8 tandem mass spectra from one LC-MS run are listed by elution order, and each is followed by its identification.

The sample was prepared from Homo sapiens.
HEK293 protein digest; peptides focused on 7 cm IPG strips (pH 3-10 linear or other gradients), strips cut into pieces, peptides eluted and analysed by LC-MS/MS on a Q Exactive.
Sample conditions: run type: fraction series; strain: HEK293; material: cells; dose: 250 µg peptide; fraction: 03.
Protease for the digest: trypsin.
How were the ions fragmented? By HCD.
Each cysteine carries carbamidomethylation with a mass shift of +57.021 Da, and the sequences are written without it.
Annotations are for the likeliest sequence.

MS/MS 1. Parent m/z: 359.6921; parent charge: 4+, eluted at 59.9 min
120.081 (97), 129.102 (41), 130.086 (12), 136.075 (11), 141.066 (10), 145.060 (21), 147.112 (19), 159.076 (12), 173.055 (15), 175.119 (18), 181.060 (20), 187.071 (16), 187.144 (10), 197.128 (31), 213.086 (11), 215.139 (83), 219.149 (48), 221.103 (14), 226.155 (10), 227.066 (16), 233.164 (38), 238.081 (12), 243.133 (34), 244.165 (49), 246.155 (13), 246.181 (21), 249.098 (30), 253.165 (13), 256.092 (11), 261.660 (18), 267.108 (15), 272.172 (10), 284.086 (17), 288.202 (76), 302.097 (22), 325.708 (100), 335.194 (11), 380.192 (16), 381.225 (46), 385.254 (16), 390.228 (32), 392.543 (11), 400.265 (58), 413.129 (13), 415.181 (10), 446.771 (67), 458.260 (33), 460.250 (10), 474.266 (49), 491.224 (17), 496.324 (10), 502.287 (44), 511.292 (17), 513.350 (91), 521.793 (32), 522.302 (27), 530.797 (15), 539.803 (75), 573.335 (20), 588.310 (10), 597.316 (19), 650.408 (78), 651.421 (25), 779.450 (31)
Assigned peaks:
- y1, 147.112
- y2, 244.165
- y3, 400.265
- y4, 513.350
- y5, 650.408
- y5^2, 325.708
- y6, 779.450
- y6^2, 390.228
- y7^2, 446.771
- y8^2, 511.292
- y9^2, 539.803
- y10^2, 597.316
- b2, 243.133
- b4, 415.181
- y1-H2O, 129.102
- y1-NH3, 130.086
- y2-H2O, 226.155
- y4-NH3, 496.324
- y6-H2O^2, 381.225
- y8-H2O^2, 502.287
- y9-H2O^2, 530.797
- y10-H2O^2, 588.310
- a2, 215.139
- int. N[Deamidated]G-CO, 145.060
- int. GE-CO, 159.076
- int. N[Deamidated]G, 173.055
- int. GE, 187.071
- int. EH-H2O, 249.098
- int. EH, 267.108
- int. EN[Deamidated]G-H2O, 284.086
- int. EN[Deamidated]G, 302.097
- int. LEH, 380.192
Peptide matches: {"LEN[Deamidated]GELEHIRPK": "99%"}
Modifications: deamidation on N3; Elemental formula: C62H102N18O21; Bonds covered: 10 of 11; From protein: Platelet-activating factor acetylhydrolase IB subunit alpha1 (PAFAH1B3, Q15102); Observed mass: 1434.739 Da

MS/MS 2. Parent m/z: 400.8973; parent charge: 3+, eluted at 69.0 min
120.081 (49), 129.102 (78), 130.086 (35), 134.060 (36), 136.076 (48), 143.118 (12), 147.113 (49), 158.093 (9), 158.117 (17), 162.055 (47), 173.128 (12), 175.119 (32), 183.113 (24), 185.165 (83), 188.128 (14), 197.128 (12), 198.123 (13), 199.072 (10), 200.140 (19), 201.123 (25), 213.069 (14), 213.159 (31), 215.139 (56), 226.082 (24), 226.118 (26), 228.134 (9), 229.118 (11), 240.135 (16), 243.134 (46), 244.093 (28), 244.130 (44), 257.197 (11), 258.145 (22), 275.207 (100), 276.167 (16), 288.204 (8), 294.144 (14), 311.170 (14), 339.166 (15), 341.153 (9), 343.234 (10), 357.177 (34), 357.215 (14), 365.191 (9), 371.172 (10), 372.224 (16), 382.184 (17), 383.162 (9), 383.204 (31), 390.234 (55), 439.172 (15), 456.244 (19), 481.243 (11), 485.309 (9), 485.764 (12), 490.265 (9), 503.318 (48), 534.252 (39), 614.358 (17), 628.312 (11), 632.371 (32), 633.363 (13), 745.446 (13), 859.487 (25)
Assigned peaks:
- y1, 147.113
- y2, 275.207
- y3, 390.234
- y4, 503.318
- y6, 745.446
- y7, 859.487
- b2, 213.159
- b4, 456.244
- y1-H2O, 129.102
- y1-NH3, 130.086
- y2-H2O, 257.197
- y3-H2O, 372.224
- y4-H2O, 485.309
- y8-H2O^2, 485.764
- a2, 185.165
- int. LEN-H2O, 339.166
- int. LEN, 357.177
- int. LN[Deamidated]K, 357.215
Peptide matches: {"VLENIELN[Deamidated]KK": "99%"}
Modifications: deamidation on N8; Elemental formula: C53H93N13O18; Bonds covered: 7 of 9; From protein: Eukaryotic translation initiation factor 3 subunit L (EIF3L, Q9Y262); Observed mass: 1199.670 Da

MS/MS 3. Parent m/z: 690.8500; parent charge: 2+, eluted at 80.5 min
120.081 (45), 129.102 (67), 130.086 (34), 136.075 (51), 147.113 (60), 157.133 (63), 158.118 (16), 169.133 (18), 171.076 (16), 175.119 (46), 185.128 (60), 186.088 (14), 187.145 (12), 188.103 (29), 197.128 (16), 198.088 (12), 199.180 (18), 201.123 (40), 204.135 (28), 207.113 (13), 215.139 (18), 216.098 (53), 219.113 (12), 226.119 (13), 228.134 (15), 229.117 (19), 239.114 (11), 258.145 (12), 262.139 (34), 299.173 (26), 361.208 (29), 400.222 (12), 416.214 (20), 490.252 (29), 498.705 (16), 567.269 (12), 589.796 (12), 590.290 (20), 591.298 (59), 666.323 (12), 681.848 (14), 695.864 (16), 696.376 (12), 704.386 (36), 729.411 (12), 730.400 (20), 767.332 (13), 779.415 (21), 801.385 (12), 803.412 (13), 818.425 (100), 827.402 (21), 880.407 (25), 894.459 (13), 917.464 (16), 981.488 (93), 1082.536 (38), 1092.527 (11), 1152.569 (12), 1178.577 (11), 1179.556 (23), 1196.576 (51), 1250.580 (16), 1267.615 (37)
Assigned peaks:
- y1, 147.113
- y2, 262.139
- y3, 361.208
- y4, 490.252
- y5, 591.298
- y6, 704.386
- y7, 818.425
- y8, 981.488
- y9, 1082.536
- y10, 1196.576
- y11, 1267.615
- b2, 185.128
- b3, 299.173
- b4, 400.222
- y1-H2O, 129.102
- y1-NH3, 130.086
- y10-H2O, 1178.577
- y10-NH3, 1179.556
- y11-NH3, 1250.580
- a2, 157.133
- parent-H2O^2, 681.848
- int. AN, 186.088
- int. LT-CO, 187.145
- int. NT-CO, 188.103
- int. LT-H2O, 197.128
- int. NT-H2O, 198.088
- int. EV-CO, 201.123
- int. LT, 215.139
- int. NT, 216.098
- int. NL, 228.134
- int. EV, 229.117
- Imm-Y, 136.075
Peptide matches: {"IANTYNLTEVDK": "99%"}
Modifications: none; Elemental formula: C60H97N15O22; Bonds covered: 11 of 11; From protein: Kelch-like protein 13 (KLHL13, Q9P2N7); Observed mass: 1379.685 Da

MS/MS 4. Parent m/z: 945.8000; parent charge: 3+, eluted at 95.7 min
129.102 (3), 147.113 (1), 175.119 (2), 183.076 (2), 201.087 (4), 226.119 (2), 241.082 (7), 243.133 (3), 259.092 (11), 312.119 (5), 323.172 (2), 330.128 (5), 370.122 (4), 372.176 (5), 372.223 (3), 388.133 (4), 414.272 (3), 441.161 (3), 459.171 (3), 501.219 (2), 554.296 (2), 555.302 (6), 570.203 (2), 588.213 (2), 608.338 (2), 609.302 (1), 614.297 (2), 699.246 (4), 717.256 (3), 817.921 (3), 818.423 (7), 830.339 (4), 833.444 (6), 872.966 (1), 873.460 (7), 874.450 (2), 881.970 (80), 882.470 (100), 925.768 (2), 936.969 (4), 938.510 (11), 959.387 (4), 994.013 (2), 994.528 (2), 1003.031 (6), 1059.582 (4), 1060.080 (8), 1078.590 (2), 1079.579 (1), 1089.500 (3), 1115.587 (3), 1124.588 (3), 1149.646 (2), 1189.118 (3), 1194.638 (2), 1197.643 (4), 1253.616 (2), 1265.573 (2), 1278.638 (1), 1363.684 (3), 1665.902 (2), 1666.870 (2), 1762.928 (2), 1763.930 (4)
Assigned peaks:
- y1, 147.113
- y4, 414.272
- y12, 1149.646
- y16^2, 833.444
- y17, 1762.928
- y17^2, 881.970
- y18^2, 938.510
- y19^2, 1003.031
- y20^2, 1059.582
- b2, 201.087
- b3, 330.128
- b4, 459.171
- b5, 588.213
- b6, 717.256
- b7, 830.339
- b8, 959.387
- y1-H2O, 129.102
- y17-H2O^2, 872.966
- y17-NH3^2, 873.460
- y19-NH3^2, 994.528
- y21-NH3^2, 1115.587
- b2-H2O, 183.076
- b3-H2O, 312.119
- b4-H2O, 441.161
- b5-H2O, 570.203
- b6-H2O, 699.246
- int. PQ, 226.119
- int. EE-H2O, 241.082
- int. EL, 243.133
- int. EE, 259.092
- int. PPQ, 323.172
- int. EEE-H2O, 370.122
- int. EEL, 372.176
- int. EEE, 388.133
- int. EEEL, 501.219
- y17^2 13C, 882.470
- y20^2 13C, 1060.080
- y17 13C, 1763.930
Peptide matches: {"EAEEEELEIPPQYQAGGSGIHRPVAK selected as M+1": "90%"}
Modifications: none; Elemental formula: C123H192N34O43; Bonds covered: 12 of 25; From protein: RRP12-like protein (RRP12, Q5JTH9); Observed mass: 2834.378 Da (M+1 peak)

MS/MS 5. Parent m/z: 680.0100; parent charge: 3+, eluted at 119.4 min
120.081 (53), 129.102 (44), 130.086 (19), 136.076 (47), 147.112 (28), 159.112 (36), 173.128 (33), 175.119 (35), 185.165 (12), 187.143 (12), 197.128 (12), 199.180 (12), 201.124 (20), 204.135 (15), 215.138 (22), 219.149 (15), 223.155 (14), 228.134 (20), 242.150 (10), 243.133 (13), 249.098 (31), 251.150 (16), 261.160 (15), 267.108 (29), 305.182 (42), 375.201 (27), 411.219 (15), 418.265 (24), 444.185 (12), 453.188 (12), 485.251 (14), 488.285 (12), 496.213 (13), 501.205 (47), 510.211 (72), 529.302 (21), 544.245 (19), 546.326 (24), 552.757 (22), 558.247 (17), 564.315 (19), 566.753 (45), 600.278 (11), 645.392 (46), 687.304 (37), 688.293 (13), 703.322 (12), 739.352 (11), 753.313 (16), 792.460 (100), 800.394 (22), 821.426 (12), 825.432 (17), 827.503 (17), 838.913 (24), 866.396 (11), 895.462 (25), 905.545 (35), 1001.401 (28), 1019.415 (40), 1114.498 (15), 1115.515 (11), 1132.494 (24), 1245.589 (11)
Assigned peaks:
- y1, 147.112
- y2, 204.135
- y3, 305.182
- y4, 418.265
- y5, 546.326
- y6, 645.392
- y7, 792.460
- y8, 905.545
- b2, 267.108
- b8^2, 453.188
- b9, 1019.415
- b9^2, 510.211
- b10, 1132.494
- b10^2, 566.753
- b11, 1245.589
- y1-H2O, 129.102
- y1-NH3, 130.086
- y4-NH3^2, 201.124
- y5-NH3, 529.302
- b2-H2O, 249.098
- b8-H2O^2, 444.185
- b9-H2O, 1001.401
- b9-H2O^2, 501.205
- b10-H2O, 1114.498
- int. IT-CO, 187.143
- int. IT-H2O, 197.128
- int. IT, 215.138
- int. HL-CO, 223.155
- int. NL, 228.134
- int. QI, 242.150
- int. HL, 251.150
- int. LF, 261.160
- int. FVQ, 375.201
- int. NLLF, 488.285
- Imm-F, 120.081
Peptide matches: {"EHLGHESDNLLFVQITGK selected as M+1": "90%"}
Modifications: none; Elemental formula: C90H141N25O29; Bonds covered: 11 of 17; From protein: Anamorsin (CIAPIN1, Q6FI81); Observed mass: 2037.008 Da (M+1 peak)

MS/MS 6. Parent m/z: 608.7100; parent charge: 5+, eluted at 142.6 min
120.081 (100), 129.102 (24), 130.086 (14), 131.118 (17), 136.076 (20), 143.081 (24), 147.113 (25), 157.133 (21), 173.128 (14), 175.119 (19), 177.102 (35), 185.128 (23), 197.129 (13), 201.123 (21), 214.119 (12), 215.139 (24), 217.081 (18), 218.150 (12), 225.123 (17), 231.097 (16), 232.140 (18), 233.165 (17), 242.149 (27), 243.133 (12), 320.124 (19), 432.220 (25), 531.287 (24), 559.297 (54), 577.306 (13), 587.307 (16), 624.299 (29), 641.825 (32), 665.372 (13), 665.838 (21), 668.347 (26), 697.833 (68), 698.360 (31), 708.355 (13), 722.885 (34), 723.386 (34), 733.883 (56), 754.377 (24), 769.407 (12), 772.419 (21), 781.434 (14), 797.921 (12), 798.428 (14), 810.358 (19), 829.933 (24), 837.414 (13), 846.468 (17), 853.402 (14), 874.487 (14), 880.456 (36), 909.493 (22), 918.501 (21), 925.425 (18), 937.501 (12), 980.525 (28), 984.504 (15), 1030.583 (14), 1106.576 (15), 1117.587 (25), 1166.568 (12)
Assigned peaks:
- y1, 175.119
- y2, 232.140
- y4, 432.220
- y5, 531.287
- y6, 668.347
- y7, 781.434
- y8, 909.493
- y9, 980.525
- y10, 1117.587
- y10^2, 559.297
- y12^2, 665.372
- y13^2, 722.885
- y14^2, 772.419
- y15^2, 829.933
- y16^2, 880.456
- y16^3, 587.307
- b2, 242.149
- b10, 1166.568
- b2-NH3, 225.123
- y13^2 13C, 723.386
Peptide matches: {"LQVEHTVTEEITDVDLVHAQIHVAEGR selected as M+1": "85%", "LQ[Deamidated]VEHTVTEEITDVDLVHAQIHVAEGR": "5%"}
Modifications: none; Elemental formula: C131H212N38O45; Bonds covered: 16 of 26; From protein: Pyruvate carboxylase, mitochondrial (PC, P11498); Observed mass: 3038.514 Da (M+1 peak)

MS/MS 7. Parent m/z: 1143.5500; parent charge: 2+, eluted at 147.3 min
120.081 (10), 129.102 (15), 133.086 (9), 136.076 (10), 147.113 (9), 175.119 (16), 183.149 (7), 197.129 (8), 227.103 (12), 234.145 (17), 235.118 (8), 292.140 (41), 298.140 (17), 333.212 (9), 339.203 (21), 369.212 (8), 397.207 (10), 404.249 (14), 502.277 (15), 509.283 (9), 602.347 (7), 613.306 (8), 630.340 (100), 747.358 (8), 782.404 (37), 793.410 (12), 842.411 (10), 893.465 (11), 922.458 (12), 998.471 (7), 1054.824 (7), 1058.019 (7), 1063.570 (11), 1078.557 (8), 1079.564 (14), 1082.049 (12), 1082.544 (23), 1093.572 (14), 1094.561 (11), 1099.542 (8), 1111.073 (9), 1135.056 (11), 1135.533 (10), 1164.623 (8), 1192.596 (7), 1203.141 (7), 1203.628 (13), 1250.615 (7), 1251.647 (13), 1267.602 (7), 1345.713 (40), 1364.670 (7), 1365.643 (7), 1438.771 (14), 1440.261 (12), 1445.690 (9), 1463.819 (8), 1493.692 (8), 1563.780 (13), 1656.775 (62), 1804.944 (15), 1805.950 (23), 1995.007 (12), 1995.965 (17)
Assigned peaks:
- y1, 147.113
- y2, 234.145
- y3, 333.212
- y4, 404.249
- y7, 793.410
- y8, 922.458
- y17, 1995.007
- b3, 292.140
- b5, 502.277
- b6, 630.340
- b8, 842.411
- b12, 1364.670
- b13, 1493.692
- b13^2, 747.358
- b14, 1656.775
- y1-H2O, 129.102
- y18-NH3^2, 1058.019
- b6-NH3, 613.306
- parent-NH3^2, 1135.056
- int. PE, 227.103
- int. HP, 235.118
- int. PEA, 298.140
- int. PLQ, 339.203
- int. PEAV, 397.207
- Imm-F, 120.081
- Imm-Y, 136.076
Peptide matches: {"PGHPLQPDFFLDEYPEAVSK": "99%"}
Modifications: none; Elemental formula: C107H152N24O32; Bonds covered: 11 of 19; From protein: Hydroxysteroid dehydrogenase-like protein 2 (HSDL2, Q6YN16); Observed mass: 2285.085 Da

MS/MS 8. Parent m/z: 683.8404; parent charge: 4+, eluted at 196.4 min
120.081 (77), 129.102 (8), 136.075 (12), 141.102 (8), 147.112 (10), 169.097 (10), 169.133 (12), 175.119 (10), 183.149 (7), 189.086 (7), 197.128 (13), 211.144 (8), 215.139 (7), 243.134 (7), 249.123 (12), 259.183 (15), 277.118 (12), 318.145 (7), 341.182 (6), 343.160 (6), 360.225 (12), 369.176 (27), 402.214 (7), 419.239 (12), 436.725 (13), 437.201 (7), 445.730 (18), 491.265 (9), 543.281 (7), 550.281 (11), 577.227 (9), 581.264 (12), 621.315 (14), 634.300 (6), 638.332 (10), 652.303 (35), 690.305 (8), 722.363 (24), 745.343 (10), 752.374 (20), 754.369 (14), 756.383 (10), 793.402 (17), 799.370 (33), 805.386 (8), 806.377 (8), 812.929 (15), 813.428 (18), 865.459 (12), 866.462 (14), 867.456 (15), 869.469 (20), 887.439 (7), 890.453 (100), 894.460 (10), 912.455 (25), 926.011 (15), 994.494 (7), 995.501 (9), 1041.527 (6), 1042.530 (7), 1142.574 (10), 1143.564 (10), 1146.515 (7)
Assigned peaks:
- y1, 175.119
- y3, 419.239
- y4, 550.281
- y5, 621.315
- y6, 722.363
- y7, 793.402
- y8, 890.453
- y8^2, 445.730
- b5, 581.264
- b6, 652.303
- b7, 799.370
- b8, 912.455
- b10, 1146.515
- y3-NH3, 402.214
- y8-H2O^2, 436.725
- b6-NH3^2, 318.145
- int. PA-CO, 141.102
- int. PA, 169.097
- int. VP-CO, 169.133
- int. VP, 197.128
- int. PATA, 341.182
- int. LND, 343.160
- Imm-F, 120.081
Peptide matches: {"HSQDLAFLSM[Oxidation]LNDIAAVPATAMPFR": "99%"}
Modifications: oxidation on M10; Elemental formula: C121H190N32O36S2; Bonds covered: 12 of 24; From protein: Fatty acid synthase (FASN, P49327); Observed mass: 2731.332 Da